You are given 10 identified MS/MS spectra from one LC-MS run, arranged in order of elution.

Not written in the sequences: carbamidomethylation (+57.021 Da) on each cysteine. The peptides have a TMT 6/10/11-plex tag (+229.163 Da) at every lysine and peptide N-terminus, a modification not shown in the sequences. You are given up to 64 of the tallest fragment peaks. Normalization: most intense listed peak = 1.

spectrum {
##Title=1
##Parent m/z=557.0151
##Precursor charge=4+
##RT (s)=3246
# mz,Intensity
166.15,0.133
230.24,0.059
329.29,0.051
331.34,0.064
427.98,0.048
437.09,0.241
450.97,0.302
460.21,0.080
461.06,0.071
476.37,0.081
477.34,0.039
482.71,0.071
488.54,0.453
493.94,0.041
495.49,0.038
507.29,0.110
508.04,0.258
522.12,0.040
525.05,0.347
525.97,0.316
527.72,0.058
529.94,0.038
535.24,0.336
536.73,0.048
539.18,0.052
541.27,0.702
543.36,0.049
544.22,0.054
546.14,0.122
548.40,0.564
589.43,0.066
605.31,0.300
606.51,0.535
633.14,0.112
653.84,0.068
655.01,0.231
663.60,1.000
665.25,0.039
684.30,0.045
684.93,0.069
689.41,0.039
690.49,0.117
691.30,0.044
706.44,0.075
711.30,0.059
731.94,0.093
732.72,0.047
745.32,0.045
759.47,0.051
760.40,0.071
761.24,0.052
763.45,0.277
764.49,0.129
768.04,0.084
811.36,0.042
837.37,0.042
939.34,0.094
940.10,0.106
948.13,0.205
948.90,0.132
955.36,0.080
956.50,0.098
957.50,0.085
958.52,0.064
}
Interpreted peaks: {"y2": 331.34, "y2(2+)": 166.15, "y8(2+)": 525.05, "y9(2+)": 606.51, "y10(2+)": 663.60, "y11(2+)": 731.94, "y11(3+)": 488.54, "y12(2+)": 760.40, "y12(3+)": 507.29, "y13(3+)": 541.27, "y15(3+)": 633.14, "b1": 329.29, "b2": 476.37, "b3": 605.31, "b4": 706.44, "b5": 763.45, "b6(2+)": 450.97, "b7(2+)": 508.04, "b8(2+)": 589.43, "b9(2+)": 653.84, "b11(2+)": 768.04, "b14(2+)": 948.13, "y4-NH3": 543.36, "b5-H2O": 745.32, "b5 M+1": 764.49}
Best match: VFETGHNYENNMNDRR
Est. probability: 0.99
Modified residues: only the fixed ones
Explained intensity: 59%
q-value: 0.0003
Organism: Paratrimastix pyriformis
Stretches of unproven order: M12-D14

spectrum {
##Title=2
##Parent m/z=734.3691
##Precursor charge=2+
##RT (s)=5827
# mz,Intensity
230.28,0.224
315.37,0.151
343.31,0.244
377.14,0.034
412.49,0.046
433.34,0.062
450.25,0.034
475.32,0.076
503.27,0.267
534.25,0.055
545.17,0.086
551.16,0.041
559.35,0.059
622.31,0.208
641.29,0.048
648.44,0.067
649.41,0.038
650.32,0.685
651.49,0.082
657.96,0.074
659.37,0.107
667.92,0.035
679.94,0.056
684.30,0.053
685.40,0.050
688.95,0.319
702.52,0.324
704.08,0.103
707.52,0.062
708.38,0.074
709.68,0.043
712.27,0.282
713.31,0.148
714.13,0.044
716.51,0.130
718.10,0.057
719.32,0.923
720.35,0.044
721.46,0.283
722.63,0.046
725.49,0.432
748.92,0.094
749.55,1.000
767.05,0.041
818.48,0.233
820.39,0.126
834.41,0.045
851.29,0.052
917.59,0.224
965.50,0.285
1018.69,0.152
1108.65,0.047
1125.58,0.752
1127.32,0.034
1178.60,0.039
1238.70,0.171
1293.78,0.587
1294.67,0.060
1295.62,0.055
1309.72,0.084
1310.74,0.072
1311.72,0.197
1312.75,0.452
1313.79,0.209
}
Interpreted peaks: {"y3": 450.25, "y4": 551.16, "y5": 622.31, "y6": 719.32, "y7": 818.48, "y8": 965.50, "y9": 1125.58, "b1": 343.31, "b2": 503.27, "b3": 650.32, "b4": 749.55, "b6": 917.59, "b7": 1018.69, "b8": 1178.60, "b9": 1293.78, "y4-NH3": 534.25, "a1": 315.37, "a2": 475.32, "a4": 721.46, "precursor-H2O(2+)": 725.49, "b3 M+1": 651.49, "y6 M+1": 720.35, "b9 M+1": 1294.67}
Best match: LCFVPATCDR
Est. probability: 0.99
Modified residues: only the fixed ones
Explained intensity: 61%
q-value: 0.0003
Organism: Paratrimastix pyriformis
Stretches of unproven order: none

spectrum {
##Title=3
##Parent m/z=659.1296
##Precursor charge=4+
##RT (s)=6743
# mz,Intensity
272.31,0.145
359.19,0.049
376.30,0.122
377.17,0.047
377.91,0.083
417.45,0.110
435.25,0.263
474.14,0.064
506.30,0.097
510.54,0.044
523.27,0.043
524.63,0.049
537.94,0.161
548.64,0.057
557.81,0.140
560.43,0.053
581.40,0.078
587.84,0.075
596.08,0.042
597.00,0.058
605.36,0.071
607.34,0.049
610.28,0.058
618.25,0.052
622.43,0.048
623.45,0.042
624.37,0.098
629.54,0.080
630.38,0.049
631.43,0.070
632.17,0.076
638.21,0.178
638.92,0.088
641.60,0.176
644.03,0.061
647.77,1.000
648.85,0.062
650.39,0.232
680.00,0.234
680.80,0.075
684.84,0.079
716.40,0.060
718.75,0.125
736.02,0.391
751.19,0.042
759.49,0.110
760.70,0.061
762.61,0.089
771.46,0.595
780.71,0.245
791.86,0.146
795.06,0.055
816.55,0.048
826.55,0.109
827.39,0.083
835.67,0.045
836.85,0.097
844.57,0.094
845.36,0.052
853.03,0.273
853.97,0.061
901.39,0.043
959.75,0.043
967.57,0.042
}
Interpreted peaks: {"y3": 359.19, "y4": 716.40, "y10(2+)": 680.00, "y12(2+)": 780.71, "b5(2+)": 417.45, "b7(2+)": 537.94, "b9(2+)": 638.21, "b15(2+)": 959.75, "b16(3+)": 759.49, "y12-H2O(2+)": 771.46, "y13(2+) or b13-H2O(2+)": 844.57}
Best match: RDFANIQSNPFSVLVKPSR
Est. probability: 0.99
Modified residues: only the fixed ones
Explained intensity: 25%
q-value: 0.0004
Organism: Paratrimastix pyriformis
Stretches of unproven order: R1-N5, I6-Q7, S8-N9, P10-V15, P17-R19

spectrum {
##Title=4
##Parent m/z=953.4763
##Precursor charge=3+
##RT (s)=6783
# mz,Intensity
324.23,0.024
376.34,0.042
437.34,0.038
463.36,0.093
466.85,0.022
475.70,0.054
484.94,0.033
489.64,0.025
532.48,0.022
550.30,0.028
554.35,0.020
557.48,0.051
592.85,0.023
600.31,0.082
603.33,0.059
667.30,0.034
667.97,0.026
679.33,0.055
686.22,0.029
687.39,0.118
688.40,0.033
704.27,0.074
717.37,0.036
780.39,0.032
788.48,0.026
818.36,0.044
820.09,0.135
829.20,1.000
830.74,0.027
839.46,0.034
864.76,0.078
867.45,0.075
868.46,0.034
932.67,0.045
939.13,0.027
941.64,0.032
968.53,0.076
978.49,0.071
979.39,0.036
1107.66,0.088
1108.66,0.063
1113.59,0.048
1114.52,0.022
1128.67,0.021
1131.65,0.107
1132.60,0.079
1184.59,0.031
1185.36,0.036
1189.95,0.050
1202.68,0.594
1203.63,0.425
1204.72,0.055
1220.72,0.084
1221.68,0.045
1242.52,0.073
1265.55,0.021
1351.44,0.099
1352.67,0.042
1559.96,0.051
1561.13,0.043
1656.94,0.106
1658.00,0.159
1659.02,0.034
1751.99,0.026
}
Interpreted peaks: {"y1": 376.34, "y2": 463.36, "y3": 600.31, "y4": 687.39, "y5": 818.36, "y6": 978.49, "y7": 1107.66, "y7(2+)": 554.35, "y8": 1220.72, "y11": 1559.96, "y11(2+)": 780.39, "y12": 1656.94, "y12(2+)": 829.20, "y13(2+)": 864.76, "y17(2+)": 1128.67, "b4": 532.48, "b5": 603.33, "b6": 704.27, "b7": 867.45, "b8": 968.53, "b9": 1131.65, "b10": 1202.68, "b15": 1751.99, "b9-H2O": 1113.59, "b10-H2O": 1184.59, "b14(2+) or y12-H2O(2+)": 820.09, "y4 M+1": 688.40, "b7 M+1": 868.46, "y6 M+1": 979.39, "y7 M+1": 1108.66, "b9-H2O M+1": 1114.52, "b9 M+1": 1132.60, "b10 M+1": 1203.63, "y8 M+1": 1221.68, "y11 M+1": 1561.13}
Best match: TGSGATYTYAPPELLECMSHSK
Est. probability: 0.99
Modified residues: only the fixed ones
Explained intensity: 76%
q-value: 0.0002
Organism: Paratrimastix pyriformis
Stretches of unproven order: T1-G4, P12-L14

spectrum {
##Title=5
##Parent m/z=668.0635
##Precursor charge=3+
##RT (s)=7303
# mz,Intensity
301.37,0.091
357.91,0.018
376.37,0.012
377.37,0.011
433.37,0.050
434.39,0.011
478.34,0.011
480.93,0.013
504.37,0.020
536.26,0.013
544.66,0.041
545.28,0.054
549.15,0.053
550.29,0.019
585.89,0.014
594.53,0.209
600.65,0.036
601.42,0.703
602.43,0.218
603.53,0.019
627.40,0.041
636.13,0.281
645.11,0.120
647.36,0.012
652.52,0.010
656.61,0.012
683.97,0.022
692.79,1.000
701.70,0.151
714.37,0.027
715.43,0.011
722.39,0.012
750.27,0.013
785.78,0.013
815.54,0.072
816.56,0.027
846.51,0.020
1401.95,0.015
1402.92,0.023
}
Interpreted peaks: {"y2": 433.37, "y3": 504.37, "y4": 601.42, "y4(2+)": 301.37, "y5": 714.37, "y6": 815.54, "b2": 478.34, "b6": 846.51, "b8(2+)": 545.28, "b9(2+)": 594.53, "b10(2+)": 645.11, "b11(2+)": 701.70, "b11-H2O(2+)": 692.79, "y2 M+1": 434.39, "y4 M+1": 602.43, "y6 M+1": 816.56}
Best match: FTAPSLNQVTLPAGK
Est. probability: 0.99
Modified residues: only the fixed ones
Explained intensity: 80%
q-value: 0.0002
Organism: Paratrimastix pyriformis
Stretches of unproven order: F1-T2, A3-L6, N7-Q8, G14-K15

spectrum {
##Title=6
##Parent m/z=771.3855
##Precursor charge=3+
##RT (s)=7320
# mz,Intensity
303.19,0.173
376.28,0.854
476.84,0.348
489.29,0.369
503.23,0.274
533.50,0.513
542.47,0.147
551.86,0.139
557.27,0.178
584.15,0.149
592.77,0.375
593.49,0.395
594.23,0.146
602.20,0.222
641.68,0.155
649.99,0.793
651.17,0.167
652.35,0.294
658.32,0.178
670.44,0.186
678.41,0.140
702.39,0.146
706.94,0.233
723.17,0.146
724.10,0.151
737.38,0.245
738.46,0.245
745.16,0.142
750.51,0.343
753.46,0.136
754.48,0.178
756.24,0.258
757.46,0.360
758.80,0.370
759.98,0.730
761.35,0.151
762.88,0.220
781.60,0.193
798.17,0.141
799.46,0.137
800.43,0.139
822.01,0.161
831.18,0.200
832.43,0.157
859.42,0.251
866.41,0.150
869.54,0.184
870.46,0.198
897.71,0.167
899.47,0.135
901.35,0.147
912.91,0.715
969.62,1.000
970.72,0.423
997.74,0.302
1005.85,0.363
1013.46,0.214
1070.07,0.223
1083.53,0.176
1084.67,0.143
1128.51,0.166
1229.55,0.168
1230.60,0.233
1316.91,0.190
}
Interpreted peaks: {"y2": 303.19, "y4": 503.23, "y6": 737.38, "y7": 866.41, "y8": 1013.46, "y9": 1128.51, "y10": 1229.55, "y14(2+)": 822.01, "b4": 557.27, "b5": 670.44, "b7": 869.54, "b9": 1083.53, "b9(2+)": 542.47, "b10(2+)": 592.77, "b12(2+)": 724.10, "b17(2+)": 1005.85, "b5-H2O": 652.35, "b9-H2O(2+)": 533.50, "b9 M+1": 1084.67}
Best match: VGGNIQATLTDFESM[+15.9949]EAQR
Est. probability: 0.99
Modified residues: oxidation on M15
Explained intensity: 25%
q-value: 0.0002
Organism: Paratrimastix pyriformis
Stretches of unproven order: V1-N4, Q6-A7, T8-L9, S14-M15, E16-A17, Q18-R19

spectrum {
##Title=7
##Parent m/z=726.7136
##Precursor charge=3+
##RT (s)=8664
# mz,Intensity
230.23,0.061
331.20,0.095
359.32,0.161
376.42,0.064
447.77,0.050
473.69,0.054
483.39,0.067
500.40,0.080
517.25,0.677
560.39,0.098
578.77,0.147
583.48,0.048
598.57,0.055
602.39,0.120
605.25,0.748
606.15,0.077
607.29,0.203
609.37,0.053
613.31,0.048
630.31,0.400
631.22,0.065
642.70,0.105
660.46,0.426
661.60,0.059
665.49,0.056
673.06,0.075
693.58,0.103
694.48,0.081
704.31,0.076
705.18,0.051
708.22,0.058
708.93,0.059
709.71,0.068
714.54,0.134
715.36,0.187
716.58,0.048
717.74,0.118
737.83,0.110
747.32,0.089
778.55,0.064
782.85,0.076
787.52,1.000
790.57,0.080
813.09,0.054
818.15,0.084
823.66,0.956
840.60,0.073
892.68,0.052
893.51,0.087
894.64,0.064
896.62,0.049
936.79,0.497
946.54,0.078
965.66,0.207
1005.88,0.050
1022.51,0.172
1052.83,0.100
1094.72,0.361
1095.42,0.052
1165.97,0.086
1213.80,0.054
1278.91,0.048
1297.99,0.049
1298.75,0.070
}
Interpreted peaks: {"y5": 605.25, "y6": 704.31, "y7": 818.15, "y8": 946.54, "y8(2+)": 473.69, "y10(2+)": 578.77, "y11(2+)": 607.29, "y12(2+)": 642.70, "b5": 747.32, "b7": 965.66, "b8": 1022.51, "b9(2+)": 560.39, "b12(2+)": 737.83, "b13(2+)": 787.52, "b15(2+)": 893.51, "b16(2+)": 936.79, "b13-H2O(2+)": 778.55, "y5 M+1": 606.15}
Best match: LGAFEFAGPLQNVPDSMR
Est. probability: 0.90
Modified residues: only the fixed ones
Explained intensity: 40%
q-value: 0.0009
Organism: Paratrimastix pyriformis
Stretches of unproven order: L1-E5, P14-D15, M17-R18

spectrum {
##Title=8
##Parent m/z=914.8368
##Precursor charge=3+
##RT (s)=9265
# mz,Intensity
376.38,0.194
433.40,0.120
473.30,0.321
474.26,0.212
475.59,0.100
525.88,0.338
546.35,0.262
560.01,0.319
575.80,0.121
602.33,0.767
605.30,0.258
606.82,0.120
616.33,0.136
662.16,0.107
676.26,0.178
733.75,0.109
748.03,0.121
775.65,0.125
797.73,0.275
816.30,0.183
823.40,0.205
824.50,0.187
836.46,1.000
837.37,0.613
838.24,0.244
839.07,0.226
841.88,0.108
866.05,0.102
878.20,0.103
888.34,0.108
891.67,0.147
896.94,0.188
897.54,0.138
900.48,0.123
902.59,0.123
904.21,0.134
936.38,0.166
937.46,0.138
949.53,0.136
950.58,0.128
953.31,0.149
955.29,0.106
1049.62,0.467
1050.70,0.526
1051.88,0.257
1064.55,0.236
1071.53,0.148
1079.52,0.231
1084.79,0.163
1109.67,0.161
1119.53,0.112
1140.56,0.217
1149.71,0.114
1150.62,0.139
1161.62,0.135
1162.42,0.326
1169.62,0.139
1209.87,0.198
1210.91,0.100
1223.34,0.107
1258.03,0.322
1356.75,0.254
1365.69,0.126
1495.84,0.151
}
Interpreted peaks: {"y1": 376.38, "y3": 602.33, "y5": 836.46, "y6": 949.53, "y6(2+)": 475.59, "y7": 1050.70, "y7(2+)": 525.88, "y8": 1149.71, "y14(2+)": 904.21, "y18(2+)": 1140.56, "b4": 676.26, "b5": 823.40, "b6": 936.38, "b7": 1049.62, "b11(2+)": 748.03, "b12(2+)": 797.73, "b14(2+)": 897.54, "b17(2+)": 1071.53, "b18(2+)": 1119.53, "y5 M+1": 837.37, "y7 M+1": 1051.88}
Best match: AYPDFIICLGDVVTLPHPEK
Est. probability: 0.99
Modified residues: only the fixed ones
Explained intensity: 46%
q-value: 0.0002
Organism: Paratrimastix pyriformis
Stretches of unproven order: A1-Y2, P3-D4, C8-D11, P16-H17

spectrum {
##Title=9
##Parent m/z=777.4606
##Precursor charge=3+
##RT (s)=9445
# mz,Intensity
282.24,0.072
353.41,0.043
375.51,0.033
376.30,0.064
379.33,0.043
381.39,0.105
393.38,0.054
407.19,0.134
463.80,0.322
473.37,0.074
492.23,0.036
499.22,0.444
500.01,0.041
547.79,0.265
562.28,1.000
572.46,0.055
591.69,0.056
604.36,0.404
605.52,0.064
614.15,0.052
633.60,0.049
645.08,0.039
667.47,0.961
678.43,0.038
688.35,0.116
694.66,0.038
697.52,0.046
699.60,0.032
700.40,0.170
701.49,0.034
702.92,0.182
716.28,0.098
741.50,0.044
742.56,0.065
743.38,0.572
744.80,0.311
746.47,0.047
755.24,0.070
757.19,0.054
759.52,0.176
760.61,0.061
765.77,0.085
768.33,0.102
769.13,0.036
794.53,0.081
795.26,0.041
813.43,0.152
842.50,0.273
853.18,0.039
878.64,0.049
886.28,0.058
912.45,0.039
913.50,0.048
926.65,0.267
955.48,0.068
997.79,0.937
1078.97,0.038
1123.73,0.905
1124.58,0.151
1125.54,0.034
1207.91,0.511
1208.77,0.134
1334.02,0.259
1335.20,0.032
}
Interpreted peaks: {"y7": 743.38, "y8": 842.50, "y9": 955.48, "y11": 1123.73, "y11(2+)": 562.28, "y13": 1334.02, "y13(2+)": 667.47, "y14(2+)": 702.92, "y15(2+)": 759.52, "b4": 700.40, "b5": 813.43, "b6": 926.65, "b7": 997.79, "b9": 1207.91, "b11(2+)": 688.35, "b12(2+)": 744.80, "b13(2+)": 794.53, "b15(2+)": 878.64, "b19(2+)": 1078.97, "b4 M+1": 701.49, "y11 M+1": 1124.58, "b9 M+1": 1208.77, "y13 M+1": 1335.20}
Best match: EINNILAPIPALVPASAELR
Est. probability: 0.90
Modified residues: only the fixed ones
Explained intensity: 68%
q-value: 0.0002
Organism: Paratrimastix pyriformis
Stretches of unproven order: E1-N4, P8-I9, P10-A11, P14-A15, S16-L19

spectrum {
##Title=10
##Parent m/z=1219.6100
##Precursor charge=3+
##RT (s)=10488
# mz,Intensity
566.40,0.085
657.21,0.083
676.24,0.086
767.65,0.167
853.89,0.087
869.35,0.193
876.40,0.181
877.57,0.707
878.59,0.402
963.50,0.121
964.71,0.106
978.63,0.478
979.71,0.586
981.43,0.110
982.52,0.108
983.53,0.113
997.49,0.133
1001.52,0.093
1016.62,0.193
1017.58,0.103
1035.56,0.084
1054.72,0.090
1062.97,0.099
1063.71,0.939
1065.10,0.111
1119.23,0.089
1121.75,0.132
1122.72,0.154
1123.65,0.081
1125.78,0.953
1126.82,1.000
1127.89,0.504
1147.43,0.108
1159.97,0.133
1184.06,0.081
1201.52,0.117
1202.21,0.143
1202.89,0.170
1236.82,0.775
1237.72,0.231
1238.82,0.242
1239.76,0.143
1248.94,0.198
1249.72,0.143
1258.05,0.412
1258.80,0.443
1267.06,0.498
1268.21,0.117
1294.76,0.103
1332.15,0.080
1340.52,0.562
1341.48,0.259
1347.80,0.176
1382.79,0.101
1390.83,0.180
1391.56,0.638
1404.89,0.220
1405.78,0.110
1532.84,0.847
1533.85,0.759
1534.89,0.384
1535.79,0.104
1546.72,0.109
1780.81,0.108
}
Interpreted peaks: {"y5": 566.40, "y8": 877.57, "y9": 978.63, "y10": 1125.78, "y11": 1238.82, "y19(2+)": 1062.97, "y25(2+)": 1347.80, "y26(2+)": 1391.56, "b7": 963.50, "b9": 1121.75, "b10": 1236.82, "b12": 1404.89, "b13": 1532.84, "b22(2+)": 1267.06, "b23(2+)": 1340.52, "b24(2+)": 1390.83, "b8-H2O": 1016.62, "y8 M+1": 878.59, "b8-H2O M+1": 1017.58, "b10 M+1": 1237.72, "y11 M+1": 1239.76, "b12 M+1": 1405.78, "b13 M+1": 1533.85}
Best match: TMTLSLSASDPAQPDDVDDETIFTPDVVVVLH
Est. probability: 0.90
Modified residues: only the fixed ones
Explained intensity: 51%
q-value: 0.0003
Organism: Paratrimastix pyriformis
Stretches of unproven order: T1-L6, A8-S9, P11-A12, P14-T21, P25-V27, V28-H32

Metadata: Sample origin: Paratrimastix pyriformis. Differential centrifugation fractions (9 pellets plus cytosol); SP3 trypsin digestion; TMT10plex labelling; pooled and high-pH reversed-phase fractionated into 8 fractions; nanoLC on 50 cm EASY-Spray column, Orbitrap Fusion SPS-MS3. The sample: material: cells; tmt channels: differential centrifugation subcellular fractions (LOPIT). Enzymatic digestion was performed using trypsin. MS instrument: Orbitrap Fusion | fragmentation: CID. Expect fragment mass errors of up to 0.5 m/z.